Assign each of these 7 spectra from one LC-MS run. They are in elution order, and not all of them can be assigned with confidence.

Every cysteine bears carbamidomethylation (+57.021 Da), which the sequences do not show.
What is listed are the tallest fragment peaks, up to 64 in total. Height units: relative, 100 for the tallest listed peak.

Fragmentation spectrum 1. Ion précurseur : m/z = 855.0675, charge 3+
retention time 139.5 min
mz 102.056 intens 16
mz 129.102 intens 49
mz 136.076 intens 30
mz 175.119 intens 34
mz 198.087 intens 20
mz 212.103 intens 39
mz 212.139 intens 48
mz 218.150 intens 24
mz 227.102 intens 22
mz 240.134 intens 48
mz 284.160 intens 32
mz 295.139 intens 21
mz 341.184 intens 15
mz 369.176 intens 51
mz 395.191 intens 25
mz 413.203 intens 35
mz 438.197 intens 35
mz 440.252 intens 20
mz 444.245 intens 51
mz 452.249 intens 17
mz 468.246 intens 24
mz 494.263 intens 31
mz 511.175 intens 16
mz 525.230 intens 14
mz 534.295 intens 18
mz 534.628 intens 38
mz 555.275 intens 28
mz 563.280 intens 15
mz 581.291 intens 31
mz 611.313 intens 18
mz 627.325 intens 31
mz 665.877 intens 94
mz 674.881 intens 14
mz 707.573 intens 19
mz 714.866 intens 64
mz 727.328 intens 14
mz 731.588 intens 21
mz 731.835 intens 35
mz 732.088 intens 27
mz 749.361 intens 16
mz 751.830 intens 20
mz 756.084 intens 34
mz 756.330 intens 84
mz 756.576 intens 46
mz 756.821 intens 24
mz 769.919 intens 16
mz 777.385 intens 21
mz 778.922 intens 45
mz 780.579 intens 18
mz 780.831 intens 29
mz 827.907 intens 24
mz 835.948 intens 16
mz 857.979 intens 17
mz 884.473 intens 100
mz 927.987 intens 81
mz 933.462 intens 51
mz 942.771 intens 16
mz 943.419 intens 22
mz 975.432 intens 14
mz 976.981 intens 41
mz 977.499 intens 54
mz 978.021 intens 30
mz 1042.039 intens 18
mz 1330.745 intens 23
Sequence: TS[Phospho]LEVSPNPEPPEKPVRT[Phospho]PEAK with an M+1 precursor (confidence 65%); T[Phospho]SLEVSPNPEPPEKPVRT[Phospho]PEAK with an M+1 precursor (confidence 25%)
Measured neutral mass: 2562.181 Da (M+1 peak)
Annotation under the best match: {"884.473": "y16-98^2", "665.877": "y12-98^2", "927.987": "y17-98^2", "714.866": "y12^2", "933.462": "y16^2", "444.245": "y4", "129.102": "y1-18", "778.922": "y14-98^2", "976.981": "y17^2", "438.197": "int PNPE", "413.203": "b4-98", "284.160": "b3-98", "827.907": "y14^2", "218.150": "y2", "1330.745": "y12-98", "440.252": "y8-98^2", "1042.039": "y19-98^2", "452.249": "int PPEK", "511.175": "b4", "102.056": "E immonium", "835.948": "y15-98^2"}

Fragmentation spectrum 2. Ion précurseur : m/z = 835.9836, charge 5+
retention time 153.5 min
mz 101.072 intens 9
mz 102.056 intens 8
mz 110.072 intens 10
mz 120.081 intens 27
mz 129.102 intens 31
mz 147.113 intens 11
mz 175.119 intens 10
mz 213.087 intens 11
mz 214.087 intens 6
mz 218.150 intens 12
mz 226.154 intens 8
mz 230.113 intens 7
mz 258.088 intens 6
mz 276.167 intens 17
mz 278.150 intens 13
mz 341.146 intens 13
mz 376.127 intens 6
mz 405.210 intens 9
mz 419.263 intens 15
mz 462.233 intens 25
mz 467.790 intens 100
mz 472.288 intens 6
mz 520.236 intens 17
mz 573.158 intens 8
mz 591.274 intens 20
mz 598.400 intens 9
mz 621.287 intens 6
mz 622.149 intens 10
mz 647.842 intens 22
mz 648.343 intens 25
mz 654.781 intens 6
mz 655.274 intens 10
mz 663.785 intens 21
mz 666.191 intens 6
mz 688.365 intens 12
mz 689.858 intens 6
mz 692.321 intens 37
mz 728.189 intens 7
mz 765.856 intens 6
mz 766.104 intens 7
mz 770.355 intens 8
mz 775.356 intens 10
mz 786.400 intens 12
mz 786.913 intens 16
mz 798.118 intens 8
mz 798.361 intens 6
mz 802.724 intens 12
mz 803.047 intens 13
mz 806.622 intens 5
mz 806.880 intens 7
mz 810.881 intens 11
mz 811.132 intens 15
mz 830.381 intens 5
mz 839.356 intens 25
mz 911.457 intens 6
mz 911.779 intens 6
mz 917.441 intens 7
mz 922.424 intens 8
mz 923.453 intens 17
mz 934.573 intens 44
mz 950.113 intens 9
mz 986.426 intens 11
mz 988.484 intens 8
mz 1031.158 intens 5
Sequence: KPS[Phospho]GLNGEASKSQEMVHLVNKESSETPDQFM[Oxidation]TADETR with an M+2 precursor (confidence 40%); KPSGLNGEAS[Phospho]KSQEMVHLVNKESSETPDQFM[Oxidation]TADETR with an M+2 precursor (confidence 25%); KPSGLNGEASKSQEMVHLVNKESSET[Phospho]PDQFM[Oxidation]TADETR with an M+2 precursor (confidence 10%)
Measured neutral mass: 4174.882 Da (M+2 peak)
Annotation under the best match: {"692.321": "y6", "120.081": "F immonium", "462.233": "b10-98^2", "839.356": "y7", "663.785": "y11^2", "591.274": "y5", "923.453": "b10-98", "520.236": "y4", "276.167": "y2", "341.146": "int PDQ", "986.426": "y8", "775.356": "y7-64", "175.119": "y1", "110.072": "H immonium", "655.274": "y11-17^2", "950.113": "b26^3", "405.210": "y3", "101.072": "Q immonium", "102.056": "E immonium", "226.154": "b2", "922.424": "y8-64", "376.127": "b3-17", "654.781": "y11-18^2"}

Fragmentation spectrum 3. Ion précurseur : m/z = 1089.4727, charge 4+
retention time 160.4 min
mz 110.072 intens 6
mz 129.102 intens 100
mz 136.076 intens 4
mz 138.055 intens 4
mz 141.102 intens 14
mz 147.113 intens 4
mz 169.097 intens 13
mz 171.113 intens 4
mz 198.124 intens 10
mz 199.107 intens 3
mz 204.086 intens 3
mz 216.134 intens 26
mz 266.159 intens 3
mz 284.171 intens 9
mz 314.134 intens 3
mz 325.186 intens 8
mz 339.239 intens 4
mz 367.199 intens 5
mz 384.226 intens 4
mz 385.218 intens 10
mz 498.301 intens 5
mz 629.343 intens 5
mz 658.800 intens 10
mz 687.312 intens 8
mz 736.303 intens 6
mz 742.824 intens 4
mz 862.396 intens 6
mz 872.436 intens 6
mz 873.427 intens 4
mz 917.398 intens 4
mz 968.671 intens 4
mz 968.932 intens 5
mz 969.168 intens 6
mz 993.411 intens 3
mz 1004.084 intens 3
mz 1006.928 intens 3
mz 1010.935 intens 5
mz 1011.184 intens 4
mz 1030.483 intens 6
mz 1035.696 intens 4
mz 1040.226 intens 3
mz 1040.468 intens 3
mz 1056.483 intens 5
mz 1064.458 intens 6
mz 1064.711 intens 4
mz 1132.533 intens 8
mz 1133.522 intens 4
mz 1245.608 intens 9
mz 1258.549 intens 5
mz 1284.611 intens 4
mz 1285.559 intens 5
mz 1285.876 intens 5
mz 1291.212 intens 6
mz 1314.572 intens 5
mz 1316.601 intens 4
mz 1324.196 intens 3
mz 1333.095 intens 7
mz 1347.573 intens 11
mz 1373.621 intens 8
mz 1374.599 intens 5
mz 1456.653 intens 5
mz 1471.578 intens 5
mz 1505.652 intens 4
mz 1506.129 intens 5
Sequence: SKPAPSESAGYGIPLKDGDEKT[Phospho]DEEAEGPYS[Phospho]DNEMLTHK with an M+2 precursor (confidence 85%)
Measured neutral mass: 4353.862 Da (M+2 peak)
Annotation: {"129.102": "y1-18", "216.134": "b2", "141.102": "int PA-28", "169.097": "int PA", "1347.573": "y36^3", "385.218": "y3", "658.800": "y11-98^2", "198.124": "b2-18", "284.171": "y2", "1245.608": "b13", "1373.621": "y12-98", "1132.533": "b12", "687.312": "y12-98^2", "1333.095": "b25-17^2", "736.303": "y12^2", "110.072": "H immonium", "872.436": "y7", "1064.458": "precursor-98^4", "629.343": "y5", "1056.483": "y9-98", "367.199": "b4-17", "1471.578": "y12", "1285.876": "b35^3", "498.301": "y4", "1316.601": "y11-98", "136.076": "Y immonium", "384.226": "b4", "1064.711": "precursor-98^4 M+1", "171.113": "int GI", "1505.652": "y26-98^2", "147.113": "y1", "339.239": "int PLK", "266.159": "y2-18", "314.134": "int PSE", "199.107": "b2-17"}

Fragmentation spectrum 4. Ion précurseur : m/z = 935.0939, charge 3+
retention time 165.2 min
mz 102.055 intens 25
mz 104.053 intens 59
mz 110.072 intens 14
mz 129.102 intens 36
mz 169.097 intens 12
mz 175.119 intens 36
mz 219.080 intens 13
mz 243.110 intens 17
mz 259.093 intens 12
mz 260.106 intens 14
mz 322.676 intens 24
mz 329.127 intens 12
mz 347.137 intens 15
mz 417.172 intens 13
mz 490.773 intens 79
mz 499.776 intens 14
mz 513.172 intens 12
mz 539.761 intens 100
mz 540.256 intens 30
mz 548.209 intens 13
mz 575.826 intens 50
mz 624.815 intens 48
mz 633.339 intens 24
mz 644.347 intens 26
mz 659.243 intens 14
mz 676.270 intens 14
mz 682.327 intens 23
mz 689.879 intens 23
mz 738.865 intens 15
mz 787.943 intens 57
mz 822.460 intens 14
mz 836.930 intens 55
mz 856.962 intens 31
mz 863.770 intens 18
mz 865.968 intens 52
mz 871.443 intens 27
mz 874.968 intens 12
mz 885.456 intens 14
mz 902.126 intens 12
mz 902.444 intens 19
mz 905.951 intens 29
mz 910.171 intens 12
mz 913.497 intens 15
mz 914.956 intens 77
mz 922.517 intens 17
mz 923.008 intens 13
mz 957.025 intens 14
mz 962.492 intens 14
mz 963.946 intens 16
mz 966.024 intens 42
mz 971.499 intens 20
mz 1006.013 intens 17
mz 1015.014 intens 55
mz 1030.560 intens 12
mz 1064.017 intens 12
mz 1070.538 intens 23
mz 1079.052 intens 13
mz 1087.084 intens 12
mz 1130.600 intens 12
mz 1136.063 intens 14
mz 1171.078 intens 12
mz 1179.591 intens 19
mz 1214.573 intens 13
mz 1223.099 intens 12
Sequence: AGMSSNQSISS[Phospho]PVLDAVPRT[Phospho]PSRER with an M+1 precursor (confidence 95%)
Measured neutral mass: 2802.260 Da (M+1 peak)
Annotation: {"539.761": "y8^2", "490.773": "y8-98^2", "914.956": "y16-98^2", "104.053": "M immonium", "787.943": "y14-98^2", "1015.014": "y18-98^2", "836.930": "y14^2", "575.826": "y10-98^2", "624.815": "y10^2", "175.119": "y1", "871.443": "y15-98^2", "644.347": "y5", "102.055": "E immonium", "633.339": "y11-98^2", "322.676": "y5^2", "682.327": "y11^2", "689.879": "y12-98^2", "971.499": "y17-98^2", "1179.591": "y21-98^2", "243.110": "int NQ", "963.946": "y16^2", "347.137": "b4", "738.865": "y12^2", "659.243": "b7-17", "1136.063": "y20-98^2", "260.106": "b3", "676.270": "b7", "417.172": "int SSNQ", "1079.052": "y19-98^2", "219.080": "int MS", "548.209": "b6", "1223.099": "y22-98^2", "329.127": "b4-18"}

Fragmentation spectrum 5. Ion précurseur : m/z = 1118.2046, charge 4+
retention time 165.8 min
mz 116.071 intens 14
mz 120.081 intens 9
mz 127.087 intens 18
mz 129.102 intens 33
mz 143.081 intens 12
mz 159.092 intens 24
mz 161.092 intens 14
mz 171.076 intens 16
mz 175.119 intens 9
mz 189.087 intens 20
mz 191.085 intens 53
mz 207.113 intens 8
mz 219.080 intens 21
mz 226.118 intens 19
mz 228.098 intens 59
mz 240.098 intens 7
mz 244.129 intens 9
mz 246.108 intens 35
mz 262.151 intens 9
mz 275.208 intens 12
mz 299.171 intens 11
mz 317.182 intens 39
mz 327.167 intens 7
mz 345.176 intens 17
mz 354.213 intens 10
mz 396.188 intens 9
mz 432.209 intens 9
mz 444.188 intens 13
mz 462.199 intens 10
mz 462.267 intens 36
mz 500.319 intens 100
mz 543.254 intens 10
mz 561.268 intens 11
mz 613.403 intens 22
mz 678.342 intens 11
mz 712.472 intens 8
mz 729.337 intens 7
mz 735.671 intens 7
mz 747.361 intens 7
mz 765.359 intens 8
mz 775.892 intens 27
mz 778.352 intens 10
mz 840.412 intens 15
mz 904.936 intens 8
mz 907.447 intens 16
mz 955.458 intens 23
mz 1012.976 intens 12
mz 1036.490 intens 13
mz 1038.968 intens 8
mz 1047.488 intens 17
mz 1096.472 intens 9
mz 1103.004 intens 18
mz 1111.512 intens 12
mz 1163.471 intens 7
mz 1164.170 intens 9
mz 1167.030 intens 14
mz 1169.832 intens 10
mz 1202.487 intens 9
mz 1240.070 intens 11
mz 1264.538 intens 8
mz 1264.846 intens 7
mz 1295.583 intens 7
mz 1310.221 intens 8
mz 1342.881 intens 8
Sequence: STGVSFWTQDS[Phospho]DENEQEQQS[Phospho]DTEEGSNKKETQTDSISR with an M+2 precursor (confidence 65%); STGVSFWT[Phospho]QDSDENEQEQQS[Phospho]DTEEGSNKKETQTDSISR with an M+2 precursor (confidence 30%)
Measured neutral mass: 4468.789 Da (M+2 peak)
Annotation under the best match: {"228.098": "b3-18", "317.182": "a4", "462.267": "y4", "246.108": "b3", "775.892": "y14^2", "159.092": "W immonium", "955.458": "y17^2", "189.087": "b2", "226.118": "int GVS-18", "345.176": "b4", "1047.488": "y19-98^2", "171.076": "b2-18", "907.447": "y8", "840.412": "y15^2", "161.092": "a2", "1036.490": "y9", "1012.976": "y18^2", "1111.512": "y20-98^2", "1240.070": "y22-98^2", "678.342": "y6", "561.268": "b6-18", "432.209": "b5", "262.151": "y2", "175.119": "y1", "1096.472": "y19^2", "120.081": "F immonium", "244.129": "int GVS", "765.359": "b7", "904.936": "y16^2", "327.167": "b4-18"}

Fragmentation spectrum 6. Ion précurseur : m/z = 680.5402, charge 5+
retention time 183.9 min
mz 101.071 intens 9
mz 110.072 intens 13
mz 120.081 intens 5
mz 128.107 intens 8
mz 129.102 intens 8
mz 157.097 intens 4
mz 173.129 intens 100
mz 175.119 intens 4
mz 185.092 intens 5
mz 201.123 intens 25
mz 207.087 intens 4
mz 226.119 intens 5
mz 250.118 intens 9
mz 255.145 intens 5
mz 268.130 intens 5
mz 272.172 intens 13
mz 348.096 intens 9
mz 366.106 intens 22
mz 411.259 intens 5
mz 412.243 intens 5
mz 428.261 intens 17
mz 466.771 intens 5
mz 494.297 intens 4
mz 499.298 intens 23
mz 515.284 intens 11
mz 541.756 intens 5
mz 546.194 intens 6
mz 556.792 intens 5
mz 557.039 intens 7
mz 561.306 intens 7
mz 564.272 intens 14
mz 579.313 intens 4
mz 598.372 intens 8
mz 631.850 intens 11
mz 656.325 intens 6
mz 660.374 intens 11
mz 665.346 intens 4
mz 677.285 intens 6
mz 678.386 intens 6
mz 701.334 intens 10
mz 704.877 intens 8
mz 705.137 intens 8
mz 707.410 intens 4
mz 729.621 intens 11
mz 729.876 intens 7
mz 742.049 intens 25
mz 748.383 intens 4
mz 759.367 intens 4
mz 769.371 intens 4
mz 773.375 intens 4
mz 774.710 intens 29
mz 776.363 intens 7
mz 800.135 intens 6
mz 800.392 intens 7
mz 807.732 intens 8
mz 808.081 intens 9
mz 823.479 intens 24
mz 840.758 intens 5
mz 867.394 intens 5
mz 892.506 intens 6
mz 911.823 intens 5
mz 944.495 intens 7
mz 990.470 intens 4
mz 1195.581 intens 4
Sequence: TVPST[Phospho]PTLVVPHRTDGFAEAIHS[Phospho]PQVAGVPR with an M+2 precursor (confidence 50%); TVPS[Phospho]TPTLVVPHRTDGFAEAIHS[Phospho]PQVAGVPR with an M+2 precursor (confidence 20%); TVPSTPT[Phospho]LVVPHRTDGFAEAIHS[Phospho]PQVAGVPR with an M+2 precursor (confidence 10%); TVPSTPTLVVPHRT[Phospho]DGFAEAIHS[Phospho]PQVAGVPR with an M+2 precursor (confidence 10%)
Measured neutral mass: 3397.665 Da (M+2 peak)
Annotation under the best match: {"173.129": "a2", "774.710": "y21^3", "201.123": "b2", "823.479": "y8", "499.298": "y5", "366.106": "int PST[Phospho]", "428.261": "y4", "564.272": "y10^2", "272.172": "y2", "110.072": "H immonium", "515.284": "y10-98^2", "348.096": "int PST[Phospho]-18", "101.071": "Q immonium", "598.372": "y6", "129.102": "int GV-28", "807.732": "y22^3", "892.506": "y9-98", "120.081": "F immonium", "255.145": "y2-17", "840.758": "y23^3", "226.119": "int PQ", "411.259": "int PTLV", "412.243": "y8^2", "185.092": "int PS", "1195.581": "b22-17^2", "990.470": "y9", "157.097": "int GV", "175.119": "y1"}

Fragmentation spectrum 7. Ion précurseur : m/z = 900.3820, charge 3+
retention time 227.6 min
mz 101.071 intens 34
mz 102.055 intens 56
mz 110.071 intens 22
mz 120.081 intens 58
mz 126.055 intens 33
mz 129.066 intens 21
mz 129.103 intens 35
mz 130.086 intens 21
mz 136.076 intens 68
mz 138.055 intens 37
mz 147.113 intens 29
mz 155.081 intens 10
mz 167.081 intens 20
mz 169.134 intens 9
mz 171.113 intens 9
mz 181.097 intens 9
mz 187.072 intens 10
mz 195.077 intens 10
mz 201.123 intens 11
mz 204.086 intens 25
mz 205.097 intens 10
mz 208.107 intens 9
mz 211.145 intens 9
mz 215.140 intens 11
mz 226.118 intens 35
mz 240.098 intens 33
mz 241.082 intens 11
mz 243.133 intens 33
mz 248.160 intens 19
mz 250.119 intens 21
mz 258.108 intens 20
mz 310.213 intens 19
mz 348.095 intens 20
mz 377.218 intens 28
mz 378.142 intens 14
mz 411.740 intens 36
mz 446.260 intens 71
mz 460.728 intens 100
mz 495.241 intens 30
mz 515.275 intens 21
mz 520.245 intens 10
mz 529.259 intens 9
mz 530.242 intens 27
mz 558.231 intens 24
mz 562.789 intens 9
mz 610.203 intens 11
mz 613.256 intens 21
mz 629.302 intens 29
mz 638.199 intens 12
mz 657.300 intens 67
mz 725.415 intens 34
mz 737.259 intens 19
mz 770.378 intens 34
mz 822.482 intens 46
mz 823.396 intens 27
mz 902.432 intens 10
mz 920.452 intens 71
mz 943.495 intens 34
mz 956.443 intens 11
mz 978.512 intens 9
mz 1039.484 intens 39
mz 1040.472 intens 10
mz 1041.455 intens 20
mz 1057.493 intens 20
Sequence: T[Phospho]PS[Phospho]PLVLEGTIEQSS[Phospho]PPLS[Phospho]PTTK (confidence 85%); T[Phospho]PS[Phospho]PLVLEGTIEQS[Phospho]SPPLS[Phospho]PTTK (confidence 10%)
Measured neutral mass: 2698.124 Da
Annotation under the best match: {"460.728": "y8^2", "920.452": "y8", "446.260": "y4", "657.300": "b6-98", "102.055": "E immonium", "411.740": "y8-98^2", "129.103": "y1-18", "770.378": "b7-98", "101.071": "Q immonium", "725.415": "y7-98", "243.133": "int LE", "240.098": "int EQ-18", "495.241": "y9-98^2", "147.113": "y1", "823.396": "y7", "558.231": "b5-98", "613.256": "y5", "130.086": "y1-17", "348.095": "b3-98", "258.108": "int EQ", "1057.493": "b10-98", "310.213": "int PLV", "248.160": "y2", "378.142": "int S[Phospho]PL", "638.199": "b5-18", "215.140": "int TI", "956.443": "b9-98", "902.432": "y8-18", "187.072": "int EG", "211.145": "int PL", "181.097": "b2-98"}

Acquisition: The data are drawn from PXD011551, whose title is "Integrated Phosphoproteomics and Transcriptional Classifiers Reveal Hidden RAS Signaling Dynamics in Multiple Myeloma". organism=Homo sapiens. The sample: health: multiple myeloma; strain: MM.1S; extract: phosphopeptide enrichment (Fe3+-IMAC). Proteolysis: trypsin. Run on Q Exactive Plus, fragmented with HCD.